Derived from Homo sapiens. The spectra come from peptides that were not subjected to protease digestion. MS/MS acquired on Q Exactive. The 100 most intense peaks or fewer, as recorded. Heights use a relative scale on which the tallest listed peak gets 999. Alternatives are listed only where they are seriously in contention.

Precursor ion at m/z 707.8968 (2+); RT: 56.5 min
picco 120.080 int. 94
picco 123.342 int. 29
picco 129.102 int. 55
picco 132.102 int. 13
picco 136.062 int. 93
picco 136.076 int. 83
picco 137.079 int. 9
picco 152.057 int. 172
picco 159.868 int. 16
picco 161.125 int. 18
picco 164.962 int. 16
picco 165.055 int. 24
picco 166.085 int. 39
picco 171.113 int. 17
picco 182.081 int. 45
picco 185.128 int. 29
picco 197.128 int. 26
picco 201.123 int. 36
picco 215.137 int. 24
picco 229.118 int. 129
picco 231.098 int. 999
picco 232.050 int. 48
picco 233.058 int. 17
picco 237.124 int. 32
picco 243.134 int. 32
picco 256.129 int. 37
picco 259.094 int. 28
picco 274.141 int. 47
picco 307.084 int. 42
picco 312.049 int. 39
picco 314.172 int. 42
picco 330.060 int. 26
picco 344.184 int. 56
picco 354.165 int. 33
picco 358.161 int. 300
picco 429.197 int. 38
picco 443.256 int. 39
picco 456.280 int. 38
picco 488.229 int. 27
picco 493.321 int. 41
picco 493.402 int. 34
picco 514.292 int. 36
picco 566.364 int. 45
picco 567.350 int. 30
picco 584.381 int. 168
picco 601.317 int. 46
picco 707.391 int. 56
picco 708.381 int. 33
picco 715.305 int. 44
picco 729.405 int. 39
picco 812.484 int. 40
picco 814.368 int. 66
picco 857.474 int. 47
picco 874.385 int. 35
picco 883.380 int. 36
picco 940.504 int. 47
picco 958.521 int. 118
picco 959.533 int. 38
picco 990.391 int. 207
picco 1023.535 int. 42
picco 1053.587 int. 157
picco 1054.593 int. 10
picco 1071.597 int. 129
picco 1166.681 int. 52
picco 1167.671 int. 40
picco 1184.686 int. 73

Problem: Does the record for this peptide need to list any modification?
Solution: No, none.

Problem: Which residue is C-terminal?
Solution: Aspartate (D)

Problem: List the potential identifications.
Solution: SSVVDLKQTIIPD [0.99]

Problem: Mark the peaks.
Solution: 197.128 = int(TI-18); 201.123 = int(DL-28); 215.137 = int(TI); 229.118 = int(DL); 231.098 = y2; 256.129 = b3-18; 274.141 = b3; 314.172 = int(VVD); 344.184 = y3; 456.280 = int(VDLK); 488.229 = b5; 601.317 = b6; 729.405 = b7; 857.474 = b8; 940.504 = b9-18; 958.521 = b9; 1053.587 = b10-18; 1054.593 = b10-18 M+1; 1071.597 = b10; 1166.681 = b11-18; 1184.686 = b11

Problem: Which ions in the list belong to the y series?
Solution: y2 and y3.